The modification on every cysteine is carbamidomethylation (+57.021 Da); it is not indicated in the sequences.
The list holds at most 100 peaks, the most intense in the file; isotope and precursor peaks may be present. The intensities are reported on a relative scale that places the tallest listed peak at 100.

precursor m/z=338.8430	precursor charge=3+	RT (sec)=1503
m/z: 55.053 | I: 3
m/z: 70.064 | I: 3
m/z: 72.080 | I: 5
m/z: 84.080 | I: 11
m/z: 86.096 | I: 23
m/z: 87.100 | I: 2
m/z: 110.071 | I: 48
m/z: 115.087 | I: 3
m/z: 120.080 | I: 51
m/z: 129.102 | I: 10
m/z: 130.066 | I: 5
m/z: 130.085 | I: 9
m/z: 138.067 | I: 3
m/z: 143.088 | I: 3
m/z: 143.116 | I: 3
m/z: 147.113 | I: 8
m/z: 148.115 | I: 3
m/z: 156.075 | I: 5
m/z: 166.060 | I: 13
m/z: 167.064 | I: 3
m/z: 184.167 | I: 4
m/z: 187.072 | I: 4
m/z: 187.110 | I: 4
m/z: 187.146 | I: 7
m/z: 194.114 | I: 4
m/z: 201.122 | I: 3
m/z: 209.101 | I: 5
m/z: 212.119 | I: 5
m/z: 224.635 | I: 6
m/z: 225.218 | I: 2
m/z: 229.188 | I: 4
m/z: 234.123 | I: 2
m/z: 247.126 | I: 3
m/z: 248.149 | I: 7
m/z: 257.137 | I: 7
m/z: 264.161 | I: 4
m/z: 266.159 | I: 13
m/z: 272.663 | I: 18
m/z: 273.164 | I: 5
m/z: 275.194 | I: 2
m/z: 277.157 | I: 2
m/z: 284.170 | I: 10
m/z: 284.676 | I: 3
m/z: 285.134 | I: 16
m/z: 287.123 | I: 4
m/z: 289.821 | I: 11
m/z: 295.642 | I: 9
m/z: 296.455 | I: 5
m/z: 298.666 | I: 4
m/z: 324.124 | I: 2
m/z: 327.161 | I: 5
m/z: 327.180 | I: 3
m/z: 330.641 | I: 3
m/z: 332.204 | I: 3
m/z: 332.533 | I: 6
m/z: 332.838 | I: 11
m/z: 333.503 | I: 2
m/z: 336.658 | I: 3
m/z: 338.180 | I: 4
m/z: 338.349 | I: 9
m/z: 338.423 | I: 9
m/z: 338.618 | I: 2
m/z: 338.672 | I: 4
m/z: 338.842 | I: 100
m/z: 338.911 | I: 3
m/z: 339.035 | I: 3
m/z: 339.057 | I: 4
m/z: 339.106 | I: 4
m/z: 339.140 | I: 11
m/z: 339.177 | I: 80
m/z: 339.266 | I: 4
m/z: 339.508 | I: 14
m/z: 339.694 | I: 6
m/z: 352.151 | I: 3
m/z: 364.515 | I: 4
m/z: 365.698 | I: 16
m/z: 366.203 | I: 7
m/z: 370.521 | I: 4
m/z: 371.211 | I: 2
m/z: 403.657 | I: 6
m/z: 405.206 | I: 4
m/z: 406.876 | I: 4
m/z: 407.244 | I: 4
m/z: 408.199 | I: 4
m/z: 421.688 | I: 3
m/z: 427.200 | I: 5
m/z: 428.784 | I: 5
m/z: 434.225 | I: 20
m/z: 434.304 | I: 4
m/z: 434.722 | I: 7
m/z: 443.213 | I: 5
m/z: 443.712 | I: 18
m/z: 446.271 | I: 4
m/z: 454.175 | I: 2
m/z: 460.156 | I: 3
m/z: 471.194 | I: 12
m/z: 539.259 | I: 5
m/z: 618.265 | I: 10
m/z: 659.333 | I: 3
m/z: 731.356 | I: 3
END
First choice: FHADFIHK (confident, 99%)
Precursor error: -1.1 ppm | Order not shown by the fragments: A3-D4
Ion assignments:
m/z 84.080: imm K-NH3
m/z 86.096: imm L/I
m/z 87.100: imm L/I isotope
m/z 110.071: imm H
m/z 120.080: imm F
m/z 129.102: y1-H2O
m/z 130.085: y1-NH3
m/z 147.113: y1
m/z 187.072: int. AD
m/z 209.101: int. HA
m/z 257.137: a2
m/z 266.159: y2-H2O
m/z 272.663: y4++
m/z 273.164: y4++ isotope
m/z 284.170: y2
m/z 285.134: b2
m/z 289.821: y7+++
m/z 332.838: parent-H2O+++
m/z 338.842: parent+++
m/z 365.698: y6++
m/z 366.203: y6++ isotope
m/z 434.225: y7++
m/z 471.194: b4
m/z 618.265: b5
m/z 731.356: b6

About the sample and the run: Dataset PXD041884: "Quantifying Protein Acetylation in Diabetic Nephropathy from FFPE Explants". The sample was sourced from Homo sapiens. Sample details: material: kidney explant tissue (formalin-fixed paraffin-embedded); clinical group: non-diabetic control. Digestion: trypsin. How were the spectra acquired? On 6550 iFunnel Q-TOF LC/MS, using CID.